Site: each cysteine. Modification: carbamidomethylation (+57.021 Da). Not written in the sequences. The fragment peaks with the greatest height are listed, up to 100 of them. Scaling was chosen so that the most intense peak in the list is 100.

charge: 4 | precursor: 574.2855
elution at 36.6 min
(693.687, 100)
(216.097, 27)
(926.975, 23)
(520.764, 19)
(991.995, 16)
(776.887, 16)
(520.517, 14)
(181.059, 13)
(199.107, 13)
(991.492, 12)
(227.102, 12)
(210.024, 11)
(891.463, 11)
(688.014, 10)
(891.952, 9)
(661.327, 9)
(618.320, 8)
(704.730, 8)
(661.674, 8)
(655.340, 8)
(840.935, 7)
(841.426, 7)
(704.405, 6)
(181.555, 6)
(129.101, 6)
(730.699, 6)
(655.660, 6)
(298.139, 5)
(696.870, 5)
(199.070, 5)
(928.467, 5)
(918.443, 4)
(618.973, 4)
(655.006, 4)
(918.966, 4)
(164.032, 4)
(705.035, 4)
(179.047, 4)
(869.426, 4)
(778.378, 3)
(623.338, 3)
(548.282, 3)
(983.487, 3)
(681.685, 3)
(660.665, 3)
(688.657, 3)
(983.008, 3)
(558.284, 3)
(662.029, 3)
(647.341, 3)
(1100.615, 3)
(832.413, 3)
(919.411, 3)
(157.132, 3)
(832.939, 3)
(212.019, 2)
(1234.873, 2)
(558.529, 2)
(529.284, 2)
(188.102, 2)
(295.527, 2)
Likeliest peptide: SQPEATKCFQWQRNMRKV (fairly confident, 90%)
Chemical formula: C98H156N32O28S2; Theoretical neutral mass: 2293.1208 Da; Precursor error: -3.5 ppm; Matched intensity: 62%; Bond coverage: 8 of 17; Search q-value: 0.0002; From protein: Lactotransferrin (LTF, P02788); Position in protein: 31-48; Taxon: Homo sapiens; Neutral mass: 2293.113 Da; Residues whose order the peaks leave open: S1-Q2, Q10-V18
Fragment ions:
188.102 a2
199.070 b2-NH3
199.107 int(PE-CO)
216.097 b2
227.102 int(PE)
298.139 int(PEA)
520.517 y16(4+)
520.764 y16(4+)+i
618.320 y14(3+)
623.338 y9(2+)
661.327 y15(3+)
693.687 y16(3+)
696.870 y10(2+)
776.887 y11(2+)
832.413 y12-NH3(2+)
840.935 y12(2+)
891.463 y13(2+)
926.975 y14(2+)
991.492 y15(2+)
991.995 y15(2+)+i

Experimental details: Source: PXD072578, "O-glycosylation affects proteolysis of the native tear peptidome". The biological material was derived from Homo sapiens. Protease: none. The measurements used Orbitrap Eclipse as the mass spectrometer and HCD for fragmentation.